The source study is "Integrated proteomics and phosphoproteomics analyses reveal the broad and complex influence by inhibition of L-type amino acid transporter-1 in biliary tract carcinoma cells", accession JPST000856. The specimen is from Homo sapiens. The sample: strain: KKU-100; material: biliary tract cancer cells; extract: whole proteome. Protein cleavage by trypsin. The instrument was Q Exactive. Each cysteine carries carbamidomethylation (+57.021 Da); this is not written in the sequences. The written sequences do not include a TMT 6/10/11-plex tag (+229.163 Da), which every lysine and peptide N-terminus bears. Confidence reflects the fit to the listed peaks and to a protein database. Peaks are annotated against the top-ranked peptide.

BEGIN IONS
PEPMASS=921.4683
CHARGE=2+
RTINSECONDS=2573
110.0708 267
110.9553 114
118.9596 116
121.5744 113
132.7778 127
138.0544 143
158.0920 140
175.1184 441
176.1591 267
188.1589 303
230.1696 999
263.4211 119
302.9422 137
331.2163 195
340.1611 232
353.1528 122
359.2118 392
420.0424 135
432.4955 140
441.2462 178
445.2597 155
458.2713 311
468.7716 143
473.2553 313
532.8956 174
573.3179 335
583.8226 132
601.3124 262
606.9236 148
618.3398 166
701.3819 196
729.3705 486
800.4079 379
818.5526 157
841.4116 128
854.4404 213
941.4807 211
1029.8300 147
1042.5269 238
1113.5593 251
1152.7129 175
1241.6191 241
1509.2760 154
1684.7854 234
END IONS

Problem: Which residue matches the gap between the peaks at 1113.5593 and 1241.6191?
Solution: The observed gap, 128.0598, agrees with the residue mass of glutamine (Q), 128.0586.

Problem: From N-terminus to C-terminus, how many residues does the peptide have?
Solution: The peptide has 15 residues.

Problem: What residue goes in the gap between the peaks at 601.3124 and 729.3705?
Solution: The peaks are 128.0581 apart, matching glutamine (Q) with residue mass 128.0586.

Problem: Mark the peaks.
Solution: 158.0920 y1-NH3; 175.1184 y1; 230.1696 cleaved tag; 331.2163 a1; 340.1611 int(PNQ); 359.2118 b1; 441.2462 y4-NH3; 445.2597 a2; 458.2713 y4; 473.2553 b2; 573.3179 a3; 601.3124 b3; 729.3705 b4; 800.4079 b5; 854.4404 y8; 941.4807 y9; 1042.5269 y10; 1113.5593 y11; 1241.6191 y12

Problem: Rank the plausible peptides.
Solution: ENQQATSGPNQPSVR, 99%

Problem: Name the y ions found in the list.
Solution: y1, y4, y8, y9, y10, y11 and y12.